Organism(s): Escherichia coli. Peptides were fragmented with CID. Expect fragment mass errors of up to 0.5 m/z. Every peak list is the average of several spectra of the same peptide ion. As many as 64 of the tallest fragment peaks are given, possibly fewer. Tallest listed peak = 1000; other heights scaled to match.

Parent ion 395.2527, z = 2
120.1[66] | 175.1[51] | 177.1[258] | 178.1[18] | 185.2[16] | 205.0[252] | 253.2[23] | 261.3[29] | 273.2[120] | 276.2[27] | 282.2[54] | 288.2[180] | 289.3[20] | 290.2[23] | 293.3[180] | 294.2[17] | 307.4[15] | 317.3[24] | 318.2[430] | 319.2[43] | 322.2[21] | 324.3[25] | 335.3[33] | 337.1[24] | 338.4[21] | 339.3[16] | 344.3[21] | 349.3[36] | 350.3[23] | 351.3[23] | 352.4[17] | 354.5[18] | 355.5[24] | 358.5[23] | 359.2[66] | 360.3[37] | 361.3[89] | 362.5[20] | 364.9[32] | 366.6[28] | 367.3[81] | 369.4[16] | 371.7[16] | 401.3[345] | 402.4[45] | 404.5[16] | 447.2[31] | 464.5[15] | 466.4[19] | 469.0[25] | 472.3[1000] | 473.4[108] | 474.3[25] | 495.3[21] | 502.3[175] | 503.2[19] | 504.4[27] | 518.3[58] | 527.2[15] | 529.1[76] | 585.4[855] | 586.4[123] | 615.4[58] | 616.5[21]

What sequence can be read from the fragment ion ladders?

With a charge of 2+, the precursor at m/z 395.2527 amounts to 788.491 Da as a neutral molecule.

Start at 19.018 (water plus a proton) and follow the y series from the C-terminus:
y1 175.1: +156.1 = R
y2 288.2: +113.1 = L/I
y3 401.3: +113.1 = L/I
y4 472.3: +71.0 = A
y5 585.4: +113.1 = L/I
The whole peptide (MH+) lies 204.1 above the last y ion, matching possibly C + T, or F + G, or G + M(+15.99) (order not shown)

With a proton (1.007) as the starting point, the b ladder from the N-terminus reads:
b2 205.0: +204.0 = possibly C + T, or F + G, or G + M(+15.99) (order not shown)
b3 318.2: +113.2 = L/I
b5 502.3: +184.1 = possibly A + L/I, or P + S (order not shown)
b6 615.4: +113.1 = L/I
Subtract the last b ion from the whole peptide (MH+, less water): 156.1 = R

Partial sequence: <204.0>LALLR. Leu and Ile weigh the same, so both are written L.

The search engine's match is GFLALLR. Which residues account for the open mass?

- GF: calculated 204.090, observed 204.0
Total: 788.491 Da calculated, 788.491 Da from the precursor.

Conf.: 99%
Annotated peaks:
175.1 y1
288.2 y2
401.3 y3
472.3 y4
585.4 y5
293.3 y5++
205.0 b2
318.2 b3
502.3 b5
615.4 b6
177.1 a2
290.2 a3
120.1 immonium F
402.4 y3 13C
473.4 y4 13C
503.2 b5 13C
586.4 y5 13C
616.5 b6 13C